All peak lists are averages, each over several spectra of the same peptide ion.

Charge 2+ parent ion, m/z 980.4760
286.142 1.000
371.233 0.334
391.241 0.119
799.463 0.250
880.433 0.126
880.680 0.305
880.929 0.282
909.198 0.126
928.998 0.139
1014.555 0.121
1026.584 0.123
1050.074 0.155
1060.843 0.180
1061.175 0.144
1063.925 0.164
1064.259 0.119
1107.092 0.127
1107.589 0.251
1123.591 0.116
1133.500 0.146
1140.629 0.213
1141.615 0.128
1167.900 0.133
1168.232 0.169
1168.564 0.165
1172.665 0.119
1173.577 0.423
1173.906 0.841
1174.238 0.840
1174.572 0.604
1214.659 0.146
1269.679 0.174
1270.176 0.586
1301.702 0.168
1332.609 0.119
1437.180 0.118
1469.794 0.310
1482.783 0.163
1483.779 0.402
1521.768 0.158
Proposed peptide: GN[+0.9840]GFNPAEGLIN[+0.9840]ELAGAWK, tentative; alternatively AMRM[+15.9949]PALRAYESAPDHK, doubtful; alternatively GNGFN[+0.9840]PAEGLIN[+0.9840]ELAGAWK, doubtful
Annotated peaks for the first candidate:
1168.564: b12-H2O
1172.665: y11
1301.702: y12
1469.794: y14

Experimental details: The origin of the sample is Escherichia coli. Fragmentation mode: HCD.